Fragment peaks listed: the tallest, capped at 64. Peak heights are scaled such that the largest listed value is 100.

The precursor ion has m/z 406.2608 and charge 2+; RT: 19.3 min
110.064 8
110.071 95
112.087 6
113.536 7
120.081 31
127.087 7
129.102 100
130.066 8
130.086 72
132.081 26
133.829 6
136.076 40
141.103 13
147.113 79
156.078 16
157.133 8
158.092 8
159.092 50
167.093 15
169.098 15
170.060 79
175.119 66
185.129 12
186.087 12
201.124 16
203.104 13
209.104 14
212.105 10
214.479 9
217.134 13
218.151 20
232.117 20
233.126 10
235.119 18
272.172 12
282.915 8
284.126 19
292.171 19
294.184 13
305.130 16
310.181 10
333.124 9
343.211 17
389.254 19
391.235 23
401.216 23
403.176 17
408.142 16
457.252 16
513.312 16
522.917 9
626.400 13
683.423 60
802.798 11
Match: KGILQPR
Est. probability: 90%
Formula: C36H66N12O9
Calculated monoisotopic mass: 810.5076 Da
Mass error: -0.6 ppm
Share of listed intensity explained: 15%
Cleavages seen: 5 of 6
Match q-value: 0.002
From protein: Multifunctional protein r (r, P05990)
Location: 1072-1078
Protein's organism: Drosophila melanogaster
Observed mass: 810.507 Da
Assignments: 175.119 -> y_1, 272.172 -> y_2, 513.312 -> y_4, 626.400 -> y_5, 683.423 -> y_6, 158.092 -> y_1-NH3, 169.098 -> b_2-NH3, 112.087 -> R-NH3 immonium

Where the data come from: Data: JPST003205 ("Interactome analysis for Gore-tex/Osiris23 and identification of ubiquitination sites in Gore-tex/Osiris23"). The sample originates from Drosophila melanogaster. Recorded for this sample: strain: Schneider 2 (S2) cells; material: cultured cells; medium: Sf-900II serum-free medium. Proteins were proteolysed with trypsin.